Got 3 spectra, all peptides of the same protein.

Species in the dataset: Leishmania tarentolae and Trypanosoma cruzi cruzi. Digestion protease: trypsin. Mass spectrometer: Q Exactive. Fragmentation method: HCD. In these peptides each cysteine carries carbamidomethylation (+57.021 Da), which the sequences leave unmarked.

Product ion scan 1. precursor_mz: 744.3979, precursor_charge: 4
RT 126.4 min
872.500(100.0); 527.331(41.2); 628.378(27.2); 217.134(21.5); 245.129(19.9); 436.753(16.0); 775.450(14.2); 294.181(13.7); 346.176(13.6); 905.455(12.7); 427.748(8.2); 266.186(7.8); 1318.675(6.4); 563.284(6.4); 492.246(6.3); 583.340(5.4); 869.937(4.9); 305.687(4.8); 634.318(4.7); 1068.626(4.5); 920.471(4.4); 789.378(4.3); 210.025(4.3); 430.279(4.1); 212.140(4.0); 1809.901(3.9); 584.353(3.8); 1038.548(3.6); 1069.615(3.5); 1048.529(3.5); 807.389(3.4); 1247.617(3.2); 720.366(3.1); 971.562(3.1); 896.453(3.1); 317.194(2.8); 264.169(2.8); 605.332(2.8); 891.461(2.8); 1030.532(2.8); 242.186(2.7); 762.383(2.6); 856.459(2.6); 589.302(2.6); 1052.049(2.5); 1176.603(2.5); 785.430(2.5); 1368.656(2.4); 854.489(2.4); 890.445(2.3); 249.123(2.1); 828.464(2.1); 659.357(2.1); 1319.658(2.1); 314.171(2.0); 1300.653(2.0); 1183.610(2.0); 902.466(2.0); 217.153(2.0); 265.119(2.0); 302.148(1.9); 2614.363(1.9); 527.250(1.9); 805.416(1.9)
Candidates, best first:
1) EALKYDSLQQAAKYEAPPVPFTPLAAR (near certain, 99%)
Assigned peaks:
217.134  int(PF-28)
242.186  int(LK)
245.129  int(PF)
249.123  int(FT)
264.169  y5^2
294.181  int(PPV)
305.687  y6-18^2
314.171  b3
317.194  y3
346.176  int(PFT)
427.748  y8-18^2
430.279  y4
436.753  y8^2
492.246  int(AKYE)
527.331  y5
583.340  y11^2
605.332  b5
628.378  y6
720.366  b6
775.450  y7
789.378  b7-18
805.416  b14^2
807.389  b7
854.489  y8-18
869.937  b15^2
872.500  y8
896.453  b16-18^2
902.466  b8-18
905.455  b16^2
920.471  b8
971.562  y9
1030.532  b9-18
1048.529  b9
1052.049  b19^2
1068.626  y10
1176.603  b10
1247.617  b11
1300.653  b12-18
1318.675  b12
1809.901  b16

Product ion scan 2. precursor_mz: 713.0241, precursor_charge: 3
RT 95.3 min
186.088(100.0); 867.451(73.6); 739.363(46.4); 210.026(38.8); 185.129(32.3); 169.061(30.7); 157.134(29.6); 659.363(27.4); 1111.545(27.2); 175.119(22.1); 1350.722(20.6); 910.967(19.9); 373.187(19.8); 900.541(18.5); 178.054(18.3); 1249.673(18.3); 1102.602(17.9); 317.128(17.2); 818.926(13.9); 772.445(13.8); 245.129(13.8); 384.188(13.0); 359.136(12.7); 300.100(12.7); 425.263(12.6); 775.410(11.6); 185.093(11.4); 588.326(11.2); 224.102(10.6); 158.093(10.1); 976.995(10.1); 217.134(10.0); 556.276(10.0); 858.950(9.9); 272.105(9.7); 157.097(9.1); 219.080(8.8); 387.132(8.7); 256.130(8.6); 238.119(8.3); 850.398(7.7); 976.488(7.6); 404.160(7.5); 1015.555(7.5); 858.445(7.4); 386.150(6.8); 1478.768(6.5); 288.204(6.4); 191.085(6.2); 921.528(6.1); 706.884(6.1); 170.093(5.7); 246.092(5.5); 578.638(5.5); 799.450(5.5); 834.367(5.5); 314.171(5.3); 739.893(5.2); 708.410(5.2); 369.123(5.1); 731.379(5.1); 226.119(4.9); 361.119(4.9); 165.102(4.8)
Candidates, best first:
1) ANMSPSAQTFSDKIAYHLR (near certain, 99%)
Assigned peaks:
157.097  int(SP-28)
157.134  int(IA-28)
158.093  a2
169.061  b2-17
175.119  y1
185.093  int(SP)
185.129  int(IA)
186.088  b2
191.085  int(MS-28)
219.080  int(MS)
238.119  int(PSA-18)
246.092  int(NM)
256.130  int(PSA)
288.204  y2
300.100  b3-17
317.128  b3
384.188  int(PSAQ)
386.150  b4-18
387.132  b4-17
404.160  b4
425.263  y3
588.326  y4
659.363  y5
731.379  y12-17^2
739.893  y12^2
772.445  y6
775.410  y13^2
818.926  y14^2
858.445  y15-18^2
858.950  y15-18^2 iso1
867.451  y15^2
900.541  y7
910.967  y16^2
976.488  y17^2
976.995  y17^2 iso1
1102.602  y9
1249.673  y10
1350.722  y11
1478.768  y12

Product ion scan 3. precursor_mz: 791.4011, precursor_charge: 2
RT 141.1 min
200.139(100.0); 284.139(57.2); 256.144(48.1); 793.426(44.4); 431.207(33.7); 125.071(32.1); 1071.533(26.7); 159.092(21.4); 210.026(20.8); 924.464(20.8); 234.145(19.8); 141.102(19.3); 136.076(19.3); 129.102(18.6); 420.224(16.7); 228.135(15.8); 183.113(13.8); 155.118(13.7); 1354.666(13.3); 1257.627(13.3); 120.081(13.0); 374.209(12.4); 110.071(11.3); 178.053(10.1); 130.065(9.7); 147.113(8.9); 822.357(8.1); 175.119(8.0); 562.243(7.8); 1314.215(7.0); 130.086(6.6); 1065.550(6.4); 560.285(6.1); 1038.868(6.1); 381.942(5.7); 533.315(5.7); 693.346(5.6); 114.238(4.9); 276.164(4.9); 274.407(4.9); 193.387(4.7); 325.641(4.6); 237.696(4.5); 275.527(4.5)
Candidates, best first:
1) NIPWFMPYLWSK (near certain, 99%)
Assigned peaks:
120.081  F immonium
129.102  y1-18
130.086  y1-17
136.076  Y immonium
147.113  y1
159.092  W immonium
200.139  a2
228.135  b2
234.145  y2
256.144  int(PW-28)
284.139  int(PW)
374.209  int(PYL)
420.224  y3
431.207  int(PWF)
560.285  int(PYLW)
793.426  y6
924.464  y7
1071.533  y8
1354.666  y10

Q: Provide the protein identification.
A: Uncharacterized protein (LtaPh_3654300, A0A640KW84, Leishmania tarentolae).

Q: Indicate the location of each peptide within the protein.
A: EALKYDSLQQAAKYEAPPVPFTPLAAR (108-134), ANMSPSAQTFSDKIAYHLR (163-181), NIPWFMPYLWSK (308-319).

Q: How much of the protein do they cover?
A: Of the 371 residues in the protein, the peptides cover 58, or 16%.